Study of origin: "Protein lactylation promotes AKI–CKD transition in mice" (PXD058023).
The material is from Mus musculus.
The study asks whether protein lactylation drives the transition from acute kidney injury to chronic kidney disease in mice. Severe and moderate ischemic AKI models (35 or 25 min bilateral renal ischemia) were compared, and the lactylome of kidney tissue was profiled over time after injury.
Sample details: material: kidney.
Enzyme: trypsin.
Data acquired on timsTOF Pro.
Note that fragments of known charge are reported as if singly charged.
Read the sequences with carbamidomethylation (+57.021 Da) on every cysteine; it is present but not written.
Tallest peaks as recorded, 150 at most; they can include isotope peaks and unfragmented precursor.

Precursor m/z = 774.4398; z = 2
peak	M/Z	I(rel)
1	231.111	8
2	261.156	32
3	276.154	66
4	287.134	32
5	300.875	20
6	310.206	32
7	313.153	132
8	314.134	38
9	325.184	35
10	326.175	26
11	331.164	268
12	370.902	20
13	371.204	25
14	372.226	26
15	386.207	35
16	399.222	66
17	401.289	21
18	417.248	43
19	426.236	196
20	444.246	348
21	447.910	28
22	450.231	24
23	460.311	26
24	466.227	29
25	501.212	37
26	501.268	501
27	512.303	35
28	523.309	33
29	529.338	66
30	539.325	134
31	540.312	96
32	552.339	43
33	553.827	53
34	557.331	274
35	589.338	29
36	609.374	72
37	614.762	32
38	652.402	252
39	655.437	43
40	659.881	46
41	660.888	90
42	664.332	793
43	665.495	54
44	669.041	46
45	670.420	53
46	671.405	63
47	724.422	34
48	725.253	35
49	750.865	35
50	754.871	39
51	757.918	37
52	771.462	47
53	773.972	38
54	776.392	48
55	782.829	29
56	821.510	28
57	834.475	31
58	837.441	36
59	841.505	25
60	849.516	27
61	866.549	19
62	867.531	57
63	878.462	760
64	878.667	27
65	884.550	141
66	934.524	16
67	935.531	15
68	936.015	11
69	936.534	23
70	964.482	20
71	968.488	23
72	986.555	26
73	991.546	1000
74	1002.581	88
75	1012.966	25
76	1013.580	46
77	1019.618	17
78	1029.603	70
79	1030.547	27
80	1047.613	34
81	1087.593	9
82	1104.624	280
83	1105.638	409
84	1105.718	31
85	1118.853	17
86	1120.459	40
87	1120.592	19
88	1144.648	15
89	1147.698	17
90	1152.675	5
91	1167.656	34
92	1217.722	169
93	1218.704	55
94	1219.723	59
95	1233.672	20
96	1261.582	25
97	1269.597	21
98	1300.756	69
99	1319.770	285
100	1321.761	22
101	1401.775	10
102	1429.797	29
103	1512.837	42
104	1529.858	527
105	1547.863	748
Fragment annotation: y2 at 276.154; b3-H2O at 313.153; b3-NH3 at 314.134; b3 at 331.164; y3-H2O at 386.207; b4-H2O at 426.236; b4 at 444.246; y4 at 501.268; a5 at 529.338; b5-H2O at 539.325; b5-NH3 at 540.312; b5 at 557.331; y9 2+ at 609.374; b6-H2O at 652.402; y10 2+ at 659.881; y5 at 664.332; b6 at 670.420; b7-H2O at 866.549; b7-NH3 at 867.531; y6 at 878.462; b7 at 884.550; y7 at 991.546; a8 at 1019.618; b8-H2O at 1029.603; b8 at 1047.613; y8-NH3 at 1087.593; y8 at 1104.624; b9 at 1144.648; y9 at 1217.722; y10-H2O at 1300.756; b11 at 1401.775; y11-NH3 at 1429.797; prec at 1547.863
Best candidate: TQTILLK(hib)YPQEK, probability 0.90
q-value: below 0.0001; Organism: Mus musculus; Order not shown by the fragments: T1-Q2